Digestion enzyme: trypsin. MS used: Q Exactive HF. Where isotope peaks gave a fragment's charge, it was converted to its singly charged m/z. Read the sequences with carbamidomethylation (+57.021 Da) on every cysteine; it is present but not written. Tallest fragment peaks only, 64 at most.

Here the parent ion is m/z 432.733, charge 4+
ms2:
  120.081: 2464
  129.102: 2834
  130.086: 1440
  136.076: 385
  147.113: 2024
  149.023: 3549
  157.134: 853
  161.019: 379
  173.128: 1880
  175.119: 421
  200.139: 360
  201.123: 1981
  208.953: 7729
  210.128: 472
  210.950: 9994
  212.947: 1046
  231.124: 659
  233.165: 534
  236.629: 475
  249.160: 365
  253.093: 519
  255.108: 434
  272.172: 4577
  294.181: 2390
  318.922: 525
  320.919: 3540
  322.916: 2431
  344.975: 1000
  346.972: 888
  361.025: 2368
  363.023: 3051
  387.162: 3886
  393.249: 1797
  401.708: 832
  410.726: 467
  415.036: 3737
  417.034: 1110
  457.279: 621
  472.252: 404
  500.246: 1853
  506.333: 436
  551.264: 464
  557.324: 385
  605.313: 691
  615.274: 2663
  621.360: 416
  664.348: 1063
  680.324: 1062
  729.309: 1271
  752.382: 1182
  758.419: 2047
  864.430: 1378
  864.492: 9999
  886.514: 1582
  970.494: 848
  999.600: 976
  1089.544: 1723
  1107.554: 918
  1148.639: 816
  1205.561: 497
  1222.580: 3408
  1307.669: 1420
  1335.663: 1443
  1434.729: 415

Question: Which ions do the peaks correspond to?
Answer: 147.113 (y1 +K), 294.181 (y2 +F), 393.249 (y3 +V), 506.333 (y4 +I), 621.360 (y5 +D), 758.419 (y6 +H), 886.514 (y7 +K), 999.600 (y8 +I), 557.324 (y9 2+ +N), 387.162 (b3 +DRD), 500.246 (b4 +L), 615.274 (b5 +D), 729.309 (b6 +N), 970.494 (b8 +IK), 1107.554 (b9 +H), 1222.580 (b10 +D), 1335.663 (b11 +I), 1434.729 (b12 +V), 129.102 (y1-H2O), 130.086 (y1-NH3), 255.108 (b2-NH3), 1089.544 (b9-H2O), 1205.561 (b10-NH3), 472.252 (a4), 1307.669 (a11), 120.081 (imm F)

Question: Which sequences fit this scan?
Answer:
#1 DRDLDNIKHDIVFK	very strong

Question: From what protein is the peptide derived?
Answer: TPR repeat protein (NCAV_0407, A0A2K5APM4), residues 185 to 198.

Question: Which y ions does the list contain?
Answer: y1, y2, y3, y4, y5, y6, y7, y8 and y9.

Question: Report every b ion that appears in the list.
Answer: b3, b4, b5, b6, b8, b9, b10, b11 and b12.

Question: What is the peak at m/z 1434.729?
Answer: The identity of the m/z 1434.729 peak is b12: the first 12 residues (DRDLDNIKHDIV), charge 1+.